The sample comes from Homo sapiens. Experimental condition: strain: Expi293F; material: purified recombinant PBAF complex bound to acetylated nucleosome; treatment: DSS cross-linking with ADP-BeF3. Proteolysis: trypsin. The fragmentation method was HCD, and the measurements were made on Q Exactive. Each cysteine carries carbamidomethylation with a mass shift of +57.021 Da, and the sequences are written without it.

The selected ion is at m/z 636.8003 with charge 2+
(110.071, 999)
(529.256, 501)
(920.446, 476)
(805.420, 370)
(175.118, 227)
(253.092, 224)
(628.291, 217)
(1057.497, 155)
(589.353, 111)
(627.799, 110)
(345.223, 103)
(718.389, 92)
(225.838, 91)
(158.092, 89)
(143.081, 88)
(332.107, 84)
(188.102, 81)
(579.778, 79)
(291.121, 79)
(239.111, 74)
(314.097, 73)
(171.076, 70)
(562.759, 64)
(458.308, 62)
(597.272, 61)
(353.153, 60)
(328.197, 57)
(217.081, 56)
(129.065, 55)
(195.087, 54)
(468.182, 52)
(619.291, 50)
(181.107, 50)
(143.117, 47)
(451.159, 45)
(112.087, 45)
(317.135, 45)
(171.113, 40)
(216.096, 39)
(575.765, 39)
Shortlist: {"NTHDSEMLGLR": "99%"}
PTMs: none
Precursor error: -5.3 ppm
Share of listed intensity explained: 86%
Backbone bonds with an ion: 9 of 10
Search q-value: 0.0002
Protein: Isoform 7 of Protein polybromo-1 (PBRM1, Q86U86-7)
Protein positions: 515-525
Species: Homo sapiens
Measured neutral mass: 1271.586 Da
Residues the ladder does not order: G9-L10
Identified fragments: 110.071 [imm H], 112.087 [imm R-NH3], 143.117 [int. LG-CO], 158.092 [y1-NH3], 171.113 [int. LG], 175.118 [y1], 188.102 [a2], 216.096 [b2], 217.081 [int. SE], 239.111 [int. TH], 253.092 [int. HD], 314.097 [int. DSE-H2O], 328.197 [y3-NH3], 332.107 [int. DSE], 345.223 [y3], 353.153 [b3], 451.159 [b4-NH3], 458.308 [y4], 468.182 [b4], 529.256 [y9++], 579.778 [y10++], 589.353 [y5], 627.799 [p-H2O++], 628.291 [p-NH3++], 718.389 [y6], 805.420 [y7], 920.446 [y8], 1057.497 [y9]